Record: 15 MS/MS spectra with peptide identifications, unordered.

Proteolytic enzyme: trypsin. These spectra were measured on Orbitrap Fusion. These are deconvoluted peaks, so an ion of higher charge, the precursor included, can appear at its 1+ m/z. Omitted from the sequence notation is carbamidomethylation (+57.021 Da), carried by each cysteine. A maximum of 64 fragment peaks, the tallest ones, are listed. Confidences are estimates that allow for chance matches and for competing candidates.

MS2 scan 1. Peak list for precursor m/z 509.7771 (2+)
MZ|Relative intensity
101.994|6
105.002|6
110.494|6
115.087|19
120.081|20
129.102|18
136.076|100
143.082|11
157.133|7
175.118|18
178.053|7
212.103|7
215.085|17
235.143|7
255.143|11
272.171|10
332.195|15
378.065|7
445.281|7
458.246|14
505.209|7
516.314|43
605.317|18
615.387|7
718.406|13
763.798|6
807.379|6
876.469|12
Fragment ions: y1 +R = 175.12, y2 +P = 272.17, y3 +W = 458.25, y4 +F = 605.32, y5 +L = 718.41, y7 +SA = 876.47, b2 +AA = 143.08, y2-NH3 = 255.14, b3-H2O = 212.10, a2 = 115.09, ALF internal = 332.20, F immonium = 120.08
Rank 1: AASALFWPR 99%
Chemical formula: C49H71N13O11 | Calculated mass: 1017.5396 Da | Bond coverage: 6 of 8

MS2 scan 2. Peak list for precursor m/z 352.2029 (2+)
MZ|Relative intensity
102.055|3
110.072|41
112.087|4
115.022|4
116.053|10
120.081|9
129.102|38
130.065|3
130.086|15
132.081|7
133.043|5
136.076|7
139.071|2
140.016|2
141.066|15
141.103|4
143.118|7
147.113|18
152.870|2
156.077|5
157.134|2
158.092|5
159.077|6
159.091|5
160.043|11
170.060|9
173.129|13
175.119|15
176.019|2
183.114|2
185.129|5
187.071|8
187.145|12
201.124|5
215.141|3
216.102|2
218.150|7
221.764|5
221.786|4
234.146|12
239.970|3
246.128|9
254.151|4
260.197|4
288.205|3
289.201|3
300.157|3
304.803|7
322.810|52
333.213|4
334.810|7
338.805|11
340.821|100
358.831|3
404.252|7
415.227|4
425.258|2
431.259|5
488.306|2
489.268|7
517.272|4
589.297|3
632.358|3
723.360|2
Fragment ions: y1 +K = 147.11, y2 +S = 234.15, y3 +V = 333.21, y4 +A = 404.25, y6 +DL = 632.36, b2 +AD = 187.07, b3 +L = 300.16, y1-H2O = 129.10, y1-NH3 = 130.09, a2 = 159.08
Rank 1: ADLAVSK 90%
Chemical formula: C30H54N8O11 | Calculated mass: 702.3912 Da | Bond coverage: 6 of 6 | Source protein: Putative gastric cancer-related gene 224 protein (GCRG224, Q8WZA8)

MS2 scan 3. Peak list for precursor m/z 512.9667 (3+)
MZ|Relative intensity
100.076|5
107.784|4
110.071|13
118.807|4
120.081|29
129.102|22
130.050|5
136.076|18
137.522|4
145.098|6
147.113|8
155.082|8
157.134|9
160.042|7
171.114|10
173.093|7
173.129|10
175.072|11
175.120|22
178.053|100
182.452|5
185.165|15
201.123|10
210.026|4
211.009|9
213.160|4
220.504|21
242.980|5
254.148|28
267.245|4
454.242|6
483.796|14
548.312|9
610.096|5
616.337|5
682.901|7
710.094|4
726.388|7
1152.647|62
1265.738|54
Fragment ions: y1 +R = 175.12, y8^2 = 483.80, y9^2 +E = 548.31, y11 +IG = 1265.74, y12^2 +V = 682.90, b2 +AT = 173.09, b11 = 1152.65, b2-H2O = 155.08, b3-H2O = 254.15, b12-H2O^2 = 616.34, a2 = 145.10
Rank 1: ATVIGEPTNLRPIR 90%
Chemical formula: C67H117N21O20 | Calculated mass: 1535.8784 Da | Bond coverage: 6 of 13

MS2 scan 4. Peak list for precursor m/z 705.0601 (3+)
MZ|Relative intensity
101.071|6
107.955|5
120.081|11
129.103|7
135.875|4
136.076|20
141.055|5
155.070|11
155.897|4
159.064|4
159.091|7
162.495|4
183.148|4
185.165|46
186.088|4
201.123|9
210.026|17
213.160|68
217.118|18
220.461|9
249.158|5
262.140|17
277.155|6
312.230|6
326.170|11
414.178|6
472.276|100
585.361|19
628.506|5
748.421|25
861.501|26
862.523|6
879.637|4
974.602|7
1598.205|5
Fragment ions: y2 +DK = 262.14, y4 +PL = 472.28, y5 +L = 585.36, y6 +Y = 748.42, y7 +L = 861.50, y8 +L = 974.60, b2 +VL = 213.16, b3 +V = 312.23, y1-H2O = 129.10, a2 = 185.17, GQ internal = 186.09, VT internal = 201.12, LY-CO internal = 249.16, LY internal = 277.16, PLD internal = 326.17, Q immonium = 101.07, Y immonium = 136.08
Rank 1: VLVTGQQGQNNLLYLPLDK 90%
Chemical formula: C95H157N25O29 | Calculated mass: 2112.1579 Da | Bond coverage: 8 of 18

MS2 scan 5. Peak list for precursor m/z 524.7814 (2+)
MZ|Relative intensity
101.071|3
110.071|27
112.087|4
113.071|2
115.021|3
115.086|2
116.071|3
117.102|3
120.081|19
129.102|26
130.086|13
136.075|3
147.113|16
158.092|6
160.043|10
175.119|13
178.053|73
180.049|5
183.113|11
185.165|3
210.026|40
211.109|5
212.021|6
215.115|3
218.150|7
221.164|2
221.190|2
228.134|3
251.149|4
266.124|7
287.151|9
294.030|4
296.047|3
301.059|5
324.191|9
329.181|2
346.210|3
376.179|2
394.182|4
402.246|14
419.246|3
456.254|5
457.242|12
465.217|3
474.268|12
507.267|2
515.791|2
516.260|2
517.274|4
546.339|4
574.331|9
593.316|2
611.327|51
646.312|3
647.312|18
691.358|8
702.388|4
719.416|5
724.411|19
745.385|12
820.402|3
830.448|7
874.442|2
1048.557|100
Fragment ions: y1 +R = 175.12, y4 +VAG = 402.25, y5 +D = 517.27, y6 +E = 646.31, y7 +V = 745.39, b5 = 647.31, b8 +VAG = 874.44, y1-NH3 = 158.09, y2-NH3 = 215.12, b2-NH3 = 287.15, prec = 1048.56, R-NH3 immonium = 112.09, F immonium = 120.08
Rank 1: FRVEDVAGR 99%
Chemical formula: C45H73N15O14 | Calculated mass: 1047.5461 Da | Bond coverage: 5 of 8

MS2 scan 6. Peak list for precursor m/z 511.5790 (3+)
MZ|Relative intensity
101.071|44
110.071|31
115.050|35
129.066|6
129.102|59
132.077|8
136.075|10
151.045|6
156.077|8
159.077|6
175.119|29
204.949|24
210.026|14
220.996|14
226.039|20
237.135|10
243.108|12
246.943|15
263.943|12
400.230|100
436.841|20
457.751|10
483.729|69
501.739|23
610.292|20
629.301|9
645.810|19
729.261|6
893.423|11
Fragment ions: y1 +R = 175.12, y3 +PQ = 400.23, y5 +ND = 629.30, y11^2 = 610.29, y12^2 +A = 645.81, b2 +GG = 115.05, b3 +Q = 243.11, Q immonium = 101.07
Rank 1: GGQASGGNFKNDPQR 90%
Chemical formula: C62H97N23O23 | Calculated mass: 1531.7128 Da | Bond coverage: 6 of 14

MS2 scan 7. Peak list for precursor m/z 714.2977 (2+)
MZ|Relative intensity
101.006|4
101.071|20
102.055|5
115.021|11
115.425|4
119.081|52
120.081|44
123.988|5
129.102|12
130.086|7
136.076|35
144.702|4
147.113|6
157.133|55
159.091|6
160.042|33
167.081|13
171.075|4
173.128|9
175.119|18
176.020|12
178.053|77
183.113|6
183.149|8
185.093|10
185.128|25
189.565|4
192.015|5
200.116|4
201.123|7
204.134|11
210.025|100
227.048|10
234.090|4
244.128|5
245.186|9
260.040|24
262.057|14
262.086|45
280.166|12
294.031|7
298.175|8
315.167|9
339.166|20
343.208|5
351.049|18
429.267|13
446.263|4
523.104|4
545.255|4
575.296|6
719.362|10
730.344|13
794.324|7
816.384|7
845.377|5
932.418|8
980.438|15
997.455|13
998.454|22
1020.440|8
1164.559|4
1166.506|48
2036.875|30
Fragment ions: y1 +R = 175.12, y6 = 730.34, y7 +D = 845.38, y8 +S = 932.42, y10 +FS = 1166.51, b2 +TC = 262.09, a2 = 234.09, F immonium = 120.08, Y immonium = 136.08
Rank 1: TCFSSDSFSAYR 90%
Chemical formula: C61H86N16O22S | Calculated mass: 1426.5823 Da | Bond coverage: 5 of 11

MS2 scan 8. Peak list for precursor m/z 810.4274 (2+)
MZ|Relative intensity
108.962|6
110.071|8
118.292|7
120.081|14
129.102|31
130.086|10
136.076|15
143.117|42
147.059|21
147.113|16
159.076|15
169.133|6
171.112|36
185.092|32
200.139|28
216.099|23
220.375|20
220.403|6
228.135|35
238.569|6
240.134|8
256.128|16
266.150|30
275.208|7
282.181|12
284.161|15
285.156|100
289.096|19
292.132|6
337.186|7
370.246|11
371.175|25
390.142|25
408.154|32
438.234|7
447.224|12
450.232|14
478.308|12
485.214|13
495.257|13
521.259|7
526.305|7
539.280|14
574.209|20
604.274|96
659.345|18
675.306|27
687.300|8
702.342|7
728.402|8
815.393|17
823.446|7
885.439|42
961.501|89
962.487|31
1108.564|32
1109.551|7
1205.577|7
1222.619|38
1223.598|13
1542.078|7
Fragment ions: y1 +K = 147.11, y2 +K = 275.21, y8 = 961.50, y9 +F = 1108.56, y10 +N = 1222.62, b2 +GL = 171.11, b3 +N = 285.16, b6 +LNF = 659.35, y1-H2O = 129.10, y1-NH3 = 130.09, y10-NH3 = 1205.58, b5-NH3 = 495.26, a2 = 143.12, PMSEEL internal = 687.30, F immonium = 120.08
Rank 1: GLNLNFPMSEELKK 99%
Chemical formula: C72H118N18O22S | Calculated mass: 1618.8389 Da | Bond coverage: 7 of 13

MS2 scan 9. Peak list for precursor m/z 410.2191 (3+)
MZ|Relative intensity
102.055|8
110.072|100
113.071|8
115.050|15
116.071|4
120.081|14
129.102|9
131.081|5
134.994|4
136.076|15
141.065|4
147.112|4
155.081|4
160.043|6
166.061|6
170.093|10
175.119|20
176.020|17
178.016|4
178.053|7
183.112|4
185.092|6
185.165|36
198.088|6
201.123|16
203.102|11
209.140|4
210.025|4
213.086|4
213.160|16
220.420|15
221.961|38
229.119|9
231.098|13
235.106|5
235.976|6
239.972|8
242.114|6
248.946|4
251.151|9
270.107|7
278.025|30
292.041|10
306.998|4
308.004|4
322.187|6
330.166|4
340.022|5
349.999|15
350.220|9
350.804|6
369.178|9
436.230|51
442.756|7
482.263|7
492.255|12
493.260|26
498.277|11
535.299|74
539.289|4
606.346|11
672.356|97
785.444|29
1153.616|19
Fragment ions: y1 +R = 175.12, y2 +F = 322.19, y3 +N = 436.23, y4 +V = 535.30, y5 +H = 672.36, y6 +I = 785.44, y7^2 +V = 442.76, b2 +GG = 115.05, y8-H2O^2 = 498.28, y10-H2O = 1153.62, b3-H2O = 198.09, VI-CO internal = 185.17, EV-CO internal = 201.12, TE-CO internal = 203.10, TE-H2O internal = 213.09, VI internal = 213.16, EV internal = 229.12, TE internal = 231.10, IH internal = 251.15, TEV internal = 330.17, VIH internal = 350.22, E immonium = 102.06, H immonium = 110.07, F immonium = 120.08
Rank 1: GGTEVIHVNFR 99%
Chemical formula: C54H85N17O16 | Calculated mass: 1227.6360 Da | Bond coverage: 8 of 10

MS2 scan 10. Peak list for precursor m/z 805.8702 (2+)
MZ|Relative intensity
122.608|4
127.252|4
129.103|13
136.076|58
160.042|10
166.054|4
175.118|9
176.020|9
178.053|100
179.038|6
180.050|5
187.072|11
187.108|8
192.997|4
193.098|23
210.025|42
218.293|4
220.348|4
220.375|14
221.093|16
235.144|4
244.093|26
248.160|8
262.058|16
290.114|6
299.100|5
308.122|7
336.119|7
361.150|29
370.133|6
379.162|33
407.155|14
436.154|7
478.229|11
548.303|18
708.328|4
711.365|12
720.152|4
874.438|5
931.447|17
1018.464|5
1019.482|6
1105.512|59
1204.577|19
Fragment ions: y2 +TK = 248.16, y6 = 548.30, y7 +Y = 711.37, y8 +Y = 874.44, y9 +G = 931.45, y10 +S = 1018.46, y11 +S = 1105.51, y12 +V = 1204.58, b2 +AD = 187.07, b3 +G = 244.09, b4 +Y = 407.16, y1-H2O = 129.10, a4 = 379.16, SGY-H2O internal = 290.11, SGY internal = 308.12, DGY internal = 336.12, Y immonium = 136.08
Rank 1: ADGYVSSGYYGSGVTK 99%
Chemical formula: C71H103N17O26 | Calculated mass: 1609.7260 Da | Bond coverage: 10 of 15

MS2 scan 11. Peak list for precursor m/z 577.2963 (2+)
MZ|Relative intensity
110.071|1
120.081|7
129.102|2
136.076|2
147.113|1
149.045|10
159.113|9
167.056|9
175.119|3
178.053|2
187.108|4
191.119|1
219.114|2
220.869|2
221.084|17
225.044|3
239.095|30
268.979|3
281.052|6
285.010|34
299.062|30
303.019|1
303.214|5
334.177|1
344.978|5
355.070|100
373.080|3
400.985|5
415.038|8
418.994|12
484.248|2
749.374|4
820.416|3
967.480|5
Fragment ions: y1 +R = 175.12, y2 +K = 303.21, y6 = 749.37, y7 +A = 820.42, y8 +F = 967.48, y8^2 = 484.25, b2 +SV = 187.11, b3 +F = 334.18, a2 = 159.11, F immonium = 120.08
Rank 1: SVFATETDKR 90%
Chemical formula: C49H80N14O18 | Calculated mass: 1152.5775 Da | Bond coverage: 5 of 9

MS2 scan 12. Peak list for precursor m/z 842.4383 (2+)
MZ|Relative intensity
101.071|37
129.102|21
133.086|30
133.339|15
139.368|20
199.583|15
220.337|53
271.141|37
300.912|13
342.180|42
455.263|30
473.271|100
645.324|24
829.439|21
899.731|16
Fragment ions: y5 = 473.27, y7 +GD = 645.32, y9 +LA = 829.44, b3 +AAQ = 271.14, b4 +A = 342.18, b5 +L = 455.26, y1-H2O = 129.10, Q immonium = 101.07
Rank 1: AAQALVDWLAGDPTGAK 90%
Chemical formula: C75H118N20O24 | Calculated mass: 1682.8628 Da | Bond coverage: 6 of 16

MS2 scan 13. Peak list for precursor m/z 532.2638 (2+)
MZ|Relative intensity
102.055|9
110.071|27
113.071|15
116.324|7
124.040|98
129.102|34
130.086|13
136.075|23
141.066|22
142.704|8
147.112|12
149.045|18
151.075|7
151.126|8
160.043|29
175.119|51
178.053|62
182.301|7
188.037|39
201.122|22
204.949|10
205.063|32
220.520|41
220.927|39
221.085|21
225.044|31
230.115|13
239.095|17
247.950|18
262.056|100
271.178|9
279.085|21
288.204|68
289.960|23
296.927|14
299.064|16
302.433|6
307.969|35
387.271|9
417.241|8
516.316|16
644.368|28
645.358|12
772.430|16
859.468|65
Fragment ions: y1 +R = 175.12, y2 +L = 288.20, y3 +V = 387.27, y4 +E = 516.32, y5 +Q = 644.37, y6 +Q = 772.43, y7 +S = 859.47, b2 +GM[+15.9949] = 205.06, y2-NH3 = 271.18, b2-CH4SO = 141.07, E immonium = 102.06
Rank 1: GM[+15.9949]SQQEVLR 99%
Chemical formula: C42H74N14O16S | Calculated mass: 1062.5128 Da | Bond coverage: 7 of 8

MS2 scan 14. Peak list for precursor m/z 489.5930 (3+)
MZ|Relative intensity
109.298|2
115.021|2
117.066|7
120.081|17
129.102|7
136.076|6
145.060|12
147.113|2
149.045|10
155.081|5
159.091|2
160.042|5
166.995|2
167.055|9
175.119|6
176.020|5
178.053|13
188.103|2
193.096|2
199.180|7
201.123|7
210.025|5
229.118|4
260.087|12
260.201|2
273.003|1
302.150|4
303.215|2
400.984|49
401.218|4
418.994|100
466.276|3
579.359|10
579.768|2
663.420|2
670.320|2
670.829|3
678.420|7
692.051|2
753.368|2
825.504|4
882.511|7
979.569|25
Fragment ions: y1 +R = 175.12, y2 +K = 303.22, y3 +Y = 466.28, y4 +I = 579.36, y5 +V = 678.42, y6 +F = 825.50, y7 +G = 882.51, y8 +P = 979.57, b2 +SG = 145.06, b3 +D = 260.09, a2 = 117.07, PGF internal = 302.15, PGFV internal = 401.22, F immonium = 120.08, Y immonium = 136.08
Rank 1: SGDLDPGFVIYKR 99%
Chemical formula: C67H103N17O20 | Calculated mass: 1465.7565 Da | Bond coverage: 10 of 12

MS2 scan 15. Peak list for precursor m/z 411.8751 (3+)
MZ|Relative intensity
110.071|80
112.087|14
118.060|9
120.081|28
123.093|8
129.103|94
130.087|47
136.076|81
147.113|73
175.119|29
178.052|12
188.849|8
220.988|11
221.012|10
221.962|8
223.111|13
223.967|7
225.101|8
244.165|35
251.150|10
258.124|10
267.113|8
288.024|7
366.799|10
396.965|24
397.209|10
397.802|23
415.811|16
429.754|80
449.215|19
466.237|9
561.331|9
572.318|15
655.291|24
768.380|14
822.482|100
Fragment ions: y1 +K = 147.11, y3 +SY = 397.21, y5 +EE = 655.29, y6 +I = 768.38, b4 = 466.24, y1-H2O = 129.10, y1-NH3 = 130.09, b4-NH3 = 449.22, H immonium = 110.07, Y immonium = 136.08
Rank 1: KAEHIEESYK 90%
Chemical formula: C54H84N14O19 | Calculated mass: 1232.6037 Da | Bond coverage: 4 of 9